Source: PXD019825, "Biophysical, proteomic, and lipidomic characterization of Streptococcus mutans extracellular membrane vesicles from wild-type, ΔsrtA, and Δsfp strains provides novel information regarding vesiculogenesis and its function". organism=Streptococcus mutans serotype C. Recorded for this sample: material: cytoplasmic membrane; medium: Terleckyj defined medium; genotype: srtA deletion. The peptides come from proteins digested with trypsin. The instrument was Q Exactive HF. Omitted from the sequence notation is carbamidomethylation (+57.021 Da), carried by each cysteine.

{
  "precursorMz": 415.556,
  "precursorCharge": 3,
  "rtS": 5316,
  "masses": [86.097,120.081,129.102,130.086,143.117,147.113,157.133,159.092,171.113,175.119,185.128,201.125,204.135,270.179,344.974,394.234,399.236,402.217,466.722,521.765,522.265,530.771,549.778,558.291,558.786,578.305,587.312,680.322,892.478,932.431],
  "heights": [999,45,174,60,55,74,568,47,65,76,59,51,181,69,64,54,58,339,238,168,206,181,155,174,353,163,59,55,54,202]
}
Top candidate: KESKNDPELGK, very likely
Modifications: none
Monoisotopic mass: 1243.6408 Da
Matched intensity: 41%
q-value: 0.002
From protein: Phosphoglycerate kinase (pgk, Q8DVV2)
Taxon: Streptococcus mutans
Order not fixed by the main ion series: E2-N5, D6-L9
Peak identities: 147.113 [y1 +K]; 204.135 [y2 +G]; 558.786 [y10++]; 587.312 [b5]; 549.778 [b10++]; 129.102 [y1-H2O]; 130.086 [y1-NH3]; 86.097 [immonium L/I]